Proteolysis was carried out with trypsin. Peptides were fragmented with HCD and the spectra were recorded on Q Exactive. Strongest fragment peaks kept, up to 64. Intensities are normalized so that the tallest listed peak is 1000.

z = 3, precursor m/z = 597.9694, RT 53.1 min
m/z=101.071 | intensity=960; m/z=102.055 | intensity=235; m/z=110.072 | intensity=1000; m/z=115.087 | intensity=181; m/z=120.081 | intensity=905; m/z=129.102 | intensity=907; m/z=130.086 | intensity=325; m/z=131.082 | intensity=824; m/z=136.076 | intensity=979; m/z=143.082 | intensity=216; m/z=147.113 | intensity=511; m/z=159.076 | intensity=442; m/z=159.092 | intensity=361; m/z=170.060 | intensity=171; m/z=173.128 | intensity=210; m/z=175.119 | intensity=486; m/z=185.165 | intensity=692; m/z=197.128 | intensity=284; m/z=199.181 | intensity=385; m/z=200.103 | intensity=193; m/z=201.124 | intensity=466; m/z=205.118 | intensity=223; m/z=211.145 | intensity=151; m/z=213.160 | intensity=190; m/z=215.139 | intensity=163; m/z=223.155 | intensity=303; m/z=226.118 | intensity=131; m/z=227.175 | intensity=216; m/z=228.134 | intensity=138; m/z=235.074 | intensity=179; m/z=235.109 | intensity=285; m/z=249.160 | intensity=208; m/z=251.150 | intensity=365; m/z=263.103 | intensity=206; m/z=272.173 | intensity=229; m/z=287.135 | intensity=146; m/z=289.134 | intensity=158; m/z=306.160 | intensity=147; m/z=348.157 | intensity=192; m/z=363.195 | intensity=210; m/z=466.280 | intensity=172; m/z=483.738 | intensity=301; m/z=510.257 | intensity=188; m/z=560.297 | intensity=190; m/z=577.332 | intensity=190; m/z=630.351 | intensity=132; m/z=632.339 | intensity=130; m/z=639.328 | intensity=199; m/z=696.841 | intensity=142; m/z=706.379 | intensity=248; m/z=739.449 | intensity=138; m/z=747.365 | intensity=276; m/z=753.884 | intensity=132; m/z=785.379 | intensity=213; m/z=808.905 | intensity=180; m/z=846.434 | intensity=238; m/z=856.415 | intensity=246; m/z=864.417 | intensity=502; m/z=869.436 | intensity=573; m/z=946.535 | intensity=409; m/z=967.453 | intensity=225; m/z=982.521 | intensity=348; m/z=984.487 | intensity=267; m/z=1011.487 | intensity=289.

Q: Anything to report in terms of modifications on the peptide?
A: No modification to report.

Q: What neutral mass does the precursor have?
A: Neutral mass = 3 × (m/z − 1.00728) = 1790.886 Da.

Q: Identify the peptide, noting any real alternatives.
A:
1. SAQIDTGHLYETLSTR: 99%

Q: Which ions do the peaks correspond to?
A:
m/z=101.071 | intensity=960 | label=immonium Q; m/z=102.055 | intensity=235 | label=immonium E; m/z=110.072 | intensity=1000 | label=immonium H; m/z=115.087 | intensity=181 | label=?; m/z=120.081 | intensity=905 | label=?; m/z=129.102 | intensity=907 | label=?; m/z=130.086 | intensity=325 | label=?; m/z=131.082 | intensity=824 | label=a(2); m/z=136.076 | intensity=979 | label=immonium Y; m/z=143.082 | intensity=216 | label=?; m/z=147.113 | intensity=511 | label=?; m/z=159.076 | intensity=442 | label=b(2); m/z=159.092 | intensity=361 | label=?; m/z=170.060 | intensity=171 | label=?; m/z=173.128 | intensity=210 | label=?; m/z=175.119 | intensity=486 | label=y(1); m/z=185.165 | intensity=692 | label=?; m/z=197.128 | intensity=284 | label=?; m/z=199.181 | intensity=385 | label=?; m/z=200.103 | intensity=193 | label=?; m/z=201.124 | intensity=466 | label=?; m/z=205.118 | intensity=223 | label=?; m/z=211.145 | intensity=151 | label=?; m/z=213.160 | intensity=190 | label=?; m/z=215.139 | intensity=163 | label=?; m/z=223.155 | intensity=303 | label=?; m/z=226.118 | intensity=131 | label=?; m/z=227.175 | intensity=216 | label=?; m/z=228.134 | intensity=138 | label=?; m/z=235.074 | intensity=179 | label=?; m/z=235.109 | intensity=285 | label=?; m/z=249.160 | intensity=208 | label=?; m/z=251.150 | intensity=365 | label=?; m/z=263.103 | intensity=206 | label=?; m/z=272.173 | intensity=229 | label=?; m/z=287.135 | intensity=146 | label=b(3); m/z=289.134 | intensity=158 | label=?; m/z=306.160 | intensity=147 | label=?; m/z=348.157 | intensity=192 | label=?; m/z=363.195 | intensity=210 | label=y(3); m/z=466.280 | intensity=172 | label=?; m/z=483.738 | intensity=301 | label=?; m/z=510.257 | intensity=188 | label=?; m/z=560.297 | intensity=190 | label=y(9)++; m/z=577.332 | intensity=190 | label=y(5); m/z=630.351 | intensity=132 | label=?; m/z=632.339 | intensity=130 | label=?; m/z=639.328 | intensity=199 | label=y(11)++; m/z=696.841 | intensity=142 | label=y(12)++; m/z=706.379 | intensity=248 | label=y(6); m/z=739.449 | intensity=138 | label=?; m/z=747.365 | intensity=276 | label=?; m/z=753.884 | intensity=132 | label=?; m/z=785.379 | intensity=213 | label=?; m/z=808.905 | intensity=180 | label=y(14)-NH3++; m/z=846.434 | intensity=238 | label=?; m/z=856.415 | intensity=246 | label=?; m/z=864.417 | intensity=502 | label=?; m/z=869.436 | intensity=573 | label=y(7); m/z=946.535 | intensity=409 | label=?; m/z=967.453 | intensity=225 | label=?; m/z=982.521 | intensity=348 | label=y(8); m/z=984.487 | intensity=267 | label=?; m/z=1011.487 | intensity=289 | label=?.

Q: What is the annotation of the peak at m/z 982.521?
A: The m/z 982.521 peak is y(8), meaning the last 8 residues (LYETLSTR), charge 1+.

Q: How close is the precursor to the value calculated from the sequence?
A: That is an error of +3.6 ppm, since the calculated m/z is 597.9672.